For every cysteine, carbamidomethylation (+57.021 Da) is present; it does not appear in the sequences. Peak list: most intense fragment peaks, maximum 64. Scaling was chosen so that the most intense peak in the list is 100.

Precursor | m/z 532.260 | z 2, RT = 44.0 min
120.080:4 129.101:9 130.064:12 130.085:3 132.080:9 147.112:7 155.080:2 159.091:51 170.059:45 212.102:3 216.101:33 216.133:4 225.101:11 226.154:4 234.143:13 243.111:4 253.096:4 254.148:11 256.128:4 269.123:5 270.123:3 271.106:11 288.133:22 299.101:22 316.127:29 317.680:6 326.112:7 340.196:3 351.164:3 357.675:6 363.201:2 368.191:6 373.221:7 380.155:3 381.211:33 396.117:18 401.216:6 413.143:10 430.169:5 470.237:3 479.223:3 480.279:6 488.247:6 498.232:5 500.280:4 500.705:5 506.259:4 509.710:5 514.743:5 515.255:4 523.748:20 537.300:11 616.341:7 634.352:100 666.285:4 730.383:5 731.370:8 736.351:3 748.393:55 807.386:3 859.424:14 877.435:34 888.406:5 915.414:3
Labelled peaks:
  120.080 Imm-F
  129.101 y1-H2O
  130.085 y1-NH3
  147.112 y1
  155.080 internal PG
  159.091 Imm-W
  212.102 internal NP
  216.133 y2-H2O
  234.143 y2
  254.148 internal PGV
  269.123 internal NPG
  288.133 a2
  316.127 b2
  317.680 y6++
  363.201 y3-H2O
  368.191 internal NPGV
  381.211 y3
  401.216 internal PGVF
  413.143 b3-NH3
  430.169 b3
  480.279 y4
  488.247 internal PGVFS
  523.748 prec-NH3++
  537.300 y5
  616.341 y6-H2O
  634.352 y6
  666.285 b6-NH3
  730.383 y7-H2O
  731.370 y7-NH3
  748.393 y7
  859.424 y8-H2O
  877.435 y8
Likeliest peptide: WENPGVFSK (confidence 99%)
Molecular formula: C50H70N12O14
Calculated monoisotopic mass: 1062.5134 Da
Backbone bonds with an ion: 8 of 8
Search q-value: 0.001
Species: Mus musculus
Observed mass: 1062.505 Da
Termini: one end was not made by the enzyme
Order taken from the database: none

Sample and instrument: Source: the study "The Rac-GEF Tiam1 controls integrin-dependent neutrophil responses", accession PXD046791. Biological source: Mus musculus. Sample details: material: neutrophils; treatment: fMLP; bait GST-Rac1-G15A; extract: GST-Rac1-G15A pull-down, high-pH reversed-phase fractions. Enzyme used for proteolysis: trypsin. These are HCD spectra acquired on Orbitrap Fusion Lumos.